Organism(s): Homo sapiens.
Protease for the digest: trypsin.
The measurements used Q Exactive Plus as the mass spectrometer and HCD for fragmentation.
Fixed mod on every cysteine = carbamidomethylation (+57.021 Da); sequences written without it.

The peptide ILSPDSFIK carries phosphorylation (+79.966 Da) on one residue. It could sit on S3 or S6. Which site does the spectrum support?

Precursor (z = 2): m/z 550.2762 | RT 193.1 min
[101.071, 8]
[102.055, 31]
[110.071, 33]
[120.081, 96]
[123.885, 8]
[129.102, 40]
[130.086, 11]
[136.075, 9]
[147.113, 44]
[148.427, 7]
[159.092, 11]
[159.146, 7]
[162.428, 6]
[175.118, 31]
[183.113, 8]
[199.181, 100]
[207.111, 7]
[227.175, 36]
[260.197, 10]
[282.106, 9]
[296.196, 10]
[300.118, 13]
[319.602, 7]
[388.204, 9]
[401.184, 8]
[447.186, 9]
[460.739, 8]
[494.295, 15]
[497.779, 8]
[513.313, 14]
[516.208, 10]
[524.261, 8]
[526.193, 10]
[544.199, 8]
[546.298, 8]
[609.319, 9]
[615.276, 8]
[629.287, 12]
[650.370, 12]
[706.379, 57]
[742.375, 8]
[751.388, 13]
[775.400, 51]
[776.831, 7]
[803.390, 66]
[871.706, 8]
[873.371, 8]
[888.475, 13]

Supporting ion data: y4 at 494.295, y5 at 609.319 and y6 at 706.379. Fit: S3, not S6. The residue carrying it is S3: ILS[+79.9663]PDSFIK.

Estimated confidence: 0.99
Identified fragments:
120.08: Imm-F
129.10: y1-H2O
130.09: y1-NH3
147.11: y1
199.18: a2
227.18: b2
260.20: y2
282.11: internal PDS-H2O
296.20: b3-H3PO4
300.12: internal PDS
388.20: y7-H3PO4++
447.19: internal PDSF
494.30: y4
609.32: y5
706.38: y6
742.38: b7-H3PO4
775.40: y7-H3PO4
873.37: y7
888.48: y8-H3PO4